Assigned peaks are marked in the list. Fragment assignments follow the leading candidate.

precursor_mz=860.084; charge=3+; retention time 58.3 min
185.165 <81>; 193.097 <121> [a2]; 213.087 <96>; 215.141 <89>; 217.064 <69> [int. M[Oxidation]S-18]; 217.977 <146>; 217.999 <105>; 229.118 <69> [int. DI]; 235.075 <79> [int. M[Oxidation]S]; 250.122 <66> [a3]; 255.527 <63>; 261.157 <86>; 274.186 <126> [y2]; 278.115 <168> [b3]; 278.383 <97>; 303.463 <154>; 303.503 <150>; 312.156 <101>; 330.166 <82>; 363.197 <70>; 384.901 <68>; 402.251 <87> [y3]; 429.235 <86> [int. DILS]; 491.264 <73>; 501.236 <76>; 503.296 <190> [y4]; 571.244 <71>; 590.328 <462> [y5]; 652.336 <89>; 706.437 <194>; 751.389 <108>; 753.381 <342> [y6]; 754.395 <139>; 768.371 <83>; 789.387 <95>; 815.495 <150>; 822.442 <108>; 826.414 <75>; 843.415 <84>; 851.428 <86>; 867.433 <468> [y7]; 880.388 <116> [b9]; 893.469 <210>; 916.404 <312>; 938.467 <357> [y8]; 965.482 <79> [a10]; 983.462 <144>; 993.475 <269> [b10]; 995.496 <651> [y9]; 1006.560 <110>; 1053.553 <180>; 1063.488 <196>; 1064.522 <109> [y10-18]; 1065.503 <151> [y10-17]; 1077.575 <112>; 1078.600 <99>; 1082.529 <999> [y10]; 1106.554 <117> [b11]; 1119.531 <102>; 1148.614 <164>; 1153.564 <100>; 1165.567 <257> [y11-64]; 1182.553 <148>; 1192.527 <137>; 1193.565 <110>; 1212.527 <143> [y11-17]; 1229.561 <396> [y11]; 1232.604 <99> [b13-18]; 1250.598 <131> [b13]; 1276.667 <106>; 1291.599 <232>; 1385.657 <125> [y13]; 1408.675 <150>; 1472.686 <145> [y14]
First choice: GYGLGAM[Oxidation]VDILSGVM[Oxidation]SGANYSTQVR 99%
Modified residues: oxidation on M7 and oxidation on M15
Chemical formula: C109H176N30O38S2
Calculated monoisotopic mass: 2577.2203 Da
Intensity explained: 54%
Cleavages seen: 16 of 24

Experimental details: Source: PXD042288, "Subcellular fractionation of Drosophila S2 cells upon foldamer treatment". Taxonomy: Drosophila melanogaster. Sample conditions: material: cultured cells; medium: Schneider's Drosophila medium; time: 48 h. Digestion: trypsin. Acquisition details: instrument Q Exactive HF, fragmentation HCD.